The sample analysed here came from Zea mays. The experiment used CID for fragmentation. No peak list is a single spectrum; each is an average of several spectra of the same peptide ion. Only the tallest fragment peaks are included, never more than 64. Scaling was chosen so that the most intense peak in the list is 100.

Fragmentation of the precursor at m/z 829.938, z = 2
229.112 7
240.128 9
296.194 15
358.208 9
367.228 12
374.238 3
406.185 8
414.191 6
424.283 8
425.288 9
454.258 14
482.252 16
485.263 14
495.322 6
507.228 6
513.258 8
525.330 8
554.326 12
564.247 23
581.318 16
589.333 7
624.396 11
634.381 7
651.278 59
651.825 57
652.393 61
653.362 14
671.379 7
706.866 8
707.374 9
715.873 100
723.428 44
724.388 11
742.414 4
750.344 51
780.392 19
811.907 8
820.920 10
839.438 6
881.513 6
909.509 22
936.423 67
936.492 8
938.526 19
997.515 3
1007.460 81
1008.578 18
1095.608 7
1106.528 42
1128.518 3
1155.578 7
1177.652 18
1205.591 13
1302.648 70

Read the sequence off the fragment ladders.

From precursor m/z 829.938 and charge 2+, the neutral mass comes to 1657.861 Da.

The y-ion series, read from the C-terminus, with a start of 19.018 (water plus a proton):
y ion 406.185: +387.167 = residues left unassigned
y ion 507.228: +101.043 = T
y ion 564.247: +57.019 = G
y ion 651.278: +87.031 = S
y ion 750.344: +99.066 = V
y ion 936.423: +186.079 = W
y ion 1007.460: +71.037 = A
y ion 1106.528: +99.068 = V
y ion 1205.591: +99.063 = V
y ion 1302.648: +97.057 = P
Taking the last y ion from MH+ leaves 356.22 = residues left unassigned

In the b series, reading runs from the N-terminus and begins at a proton (1.007):
b2 229.112: +228.105 = maybe D + L/I, or E + V, or M + P, or N + N; order not shown
b4 454.258: +225.146 = maybe K + P; order not shown
b6 652.393: +198.135 = possibly V + V
b7 723.428: +71.035 = A
b8 909.509: +186.081 = W
b9 1008.578: +99.069 = V
b10 1095.608: +87.030 = S

From b 229.112, y 1302.648 and the neutral mass: 128.12 = K

Reading, N- to C-terminus: (228.105 Da)KPVVAWVSGT(387.167 Da) (unresolved stretches are given as masses).

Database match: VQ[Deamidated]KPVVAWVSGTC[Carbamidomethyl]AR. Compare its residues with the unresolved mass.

228.105: VQ[Deamidated], 228.111 by calculation
387.167: C[Carbamidomethyl]AR, 387.169 by calculation
Peptide mass: 1657.861 Da (calculated).

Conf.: confident
Ion assignments:
229.112 → b2
296.194 → int. PVV
367.228 → int. PVVA
406.185 → y3
424.283 → int. KPVV
454.258 → b4
507.228 → y4
564.247 → y5
624.396 → a6
634.381 → b6-H2O
651.278 → y6
651.825 → y12++
652.393 → b6
706.866 → y13-H2O++
707.374 → y13-H2O++ isotope
715.873 → y13++
723.428 → b7
750.344 → y7
780.392 → y14++
820.920 → prec-H2O++
881.513 → a8
909.509 → b8
936.423 → y8
1007.460 → y9
1008.578 → b9
1095.608 → b10
1106.528 → y10
1205.591 → y11
1302.648 → y12